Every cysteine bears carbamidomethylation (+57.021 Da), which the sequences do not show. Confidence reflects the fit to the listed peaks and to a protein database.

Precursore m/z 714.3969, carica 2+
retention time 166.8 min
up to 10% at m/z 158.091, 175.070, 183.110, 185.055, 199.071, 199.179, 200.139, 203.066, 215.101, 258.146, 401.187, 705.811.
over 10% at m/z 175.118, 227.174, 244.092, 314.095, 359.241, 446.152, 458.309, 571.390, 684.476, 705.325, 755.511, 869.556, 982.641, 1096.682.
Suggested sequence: DSENINAILVAIR
Certainty: secure, 99%
Precursor mass error: +0.9 ppm; Matched intensity: 87%; Bond coverage: 10 of 12; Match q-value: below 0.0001; Source protein: Probable chemotaxis transducer (PA4633, Q9HVF8); Species: Pseudomonas aeruginosa; Measured neutral mass: 1426.779 Da; Residues whose order the peaks leave open: D1-S2, A11-I12
Annotation:
mz,ion
869.556,y8
175.118,y1
755.511,y7
571.390,y5
684.476,y6
1096.682,y10
982.641,y9
359.241,y3
446.152,b4
314.095,b3-H2O
244.092,int(EN)
458.309,y4
227.174,int(IL)
199.179,int(IL-CO)
185.055,b2-H2O
203.066,b2
158.091,y1-NH3
175.070,a2

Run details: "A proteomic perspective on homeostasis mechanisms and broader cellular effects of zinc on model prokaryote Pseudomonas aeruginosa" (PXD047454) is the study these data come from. Species sampled: Pseudomonas aeruginosa PAO1. Sample conditions: material: cells; medium: M9 minimal medium; time: 16 h (mid-log phase). The peptides come from proteins digested with trypsin. Mass spectrometer used: Q Exactive.